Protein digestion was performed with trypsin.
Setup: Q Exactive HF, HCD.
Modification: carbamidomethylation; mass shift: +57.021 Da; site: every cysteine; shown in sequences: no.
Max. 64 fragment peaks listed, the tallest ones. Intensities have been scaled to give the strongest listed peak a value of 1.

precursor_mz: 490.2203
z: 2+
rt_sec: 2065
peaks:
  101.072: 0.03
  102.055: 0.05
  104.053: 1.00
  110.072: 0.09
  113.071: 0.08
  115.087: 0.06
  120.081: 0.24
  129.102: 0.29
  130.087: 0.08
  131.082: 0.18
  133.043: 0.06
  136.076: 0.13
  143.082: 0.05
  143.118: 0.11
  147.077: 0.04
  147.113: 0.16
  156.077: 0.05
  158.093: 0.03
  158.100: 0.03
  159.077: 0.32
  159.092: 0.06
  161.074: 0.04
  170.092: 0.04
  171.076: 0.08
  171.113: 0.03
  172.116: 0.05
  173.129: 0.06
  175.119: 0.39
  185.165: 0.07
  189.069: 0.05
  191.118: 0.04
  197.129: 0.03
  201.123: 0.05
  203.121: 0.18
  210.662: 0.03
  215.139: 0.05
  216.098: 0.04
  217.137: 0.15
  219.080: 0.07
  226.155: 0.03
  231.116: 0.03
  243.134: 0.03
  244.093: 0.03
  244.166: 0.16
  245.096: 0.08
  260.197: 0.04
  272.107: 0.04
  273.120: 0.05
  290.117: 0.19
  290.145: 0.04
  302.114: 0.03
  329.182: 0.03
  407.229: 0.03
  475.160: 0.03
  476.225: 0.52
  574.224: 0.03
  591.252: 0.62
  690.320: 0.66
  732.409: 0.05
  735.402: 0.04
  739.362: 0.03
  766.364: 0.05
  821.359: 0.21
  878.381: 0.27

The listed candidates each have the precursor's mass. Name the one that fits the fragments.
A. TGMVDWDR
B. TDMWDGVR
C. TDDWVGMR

Chosen: A (TGMVDWDR). Matched ions (b and y): 9 for A, 2 for B and 2 for C.

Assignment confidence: near certain
Peak annotations: 104.053 [immonium M], 131.082 [a2], 158.093 [y1-NH3], 159.077 [b2], 159.092 [immonium W], 161.074 [internal GM-CO], 175.119 [y1], 189.069 [internal GM], 203.121 [internal MV-CO], 231.116 [internal MV], 272.107 [b3-H2O], 273.120 [y2-NH3], 290.117 [b3], 290.145 [y2], 302.114 [internal DW], 476.225 [y3], 574.224 [y4-NH3], 591.252 [y4], 690.320 [y5], 821.359 [y6], 878.381 [y7]